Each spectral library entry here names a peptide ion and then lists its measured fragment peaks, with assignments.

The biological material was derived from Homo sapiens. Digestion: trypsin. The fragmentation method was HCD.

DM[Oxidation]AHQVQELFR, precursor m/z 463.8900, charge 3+
110.07 17 Imm-H
111.45 7
120.08 22 Imm-F
129.10 23
130.09 16
136.08 15
147.11 44
149.05 8
158.09 7 y(1)-NH3
171.08 15
175.12 48 y(1)
177.10 12
181.11 5
182.05 35
183.15 6
190.10 6
192.08 7
205.10 30
209.10 38
242.19 13
246.04 6
249.16 6
260.20 54
263.07 7 b(2)
266.13 13
273.16 7
286.14 24
294.65 6
295.14 8
303.65 16
305.16 15 y(2)-NH3
318.18 6
322.19 38 y(2)
335.65 33
337.16 18 AHQ internal
337.69 8 y(5)-H2O 2+
341.02 15
342.02 30
343.02 26
359.03 41
360.03 100
361.03 70
430.09 37
431.09 39
435.27 62 y(3)
437.22 5
445.76 7
445.81 7
471.17 12 b(4)
474.96 13
517.22 5
528.78 7 y(8) 2+
546.31 16 y(4)-H2O
564.32 100 y(4)
599.23 24 b(5)
634.29 13 b(6)-CH4SO
674.36 5 y(5)-H2O
675.35 52 y(5)-NH3
692.38 45 y(5)
698.29 19 b(6)
791.45 19 y(6)
902.48 6 y(7)-NH3
919.50 7 y(7)
920.51 8 y(7) iso1
Confidence: high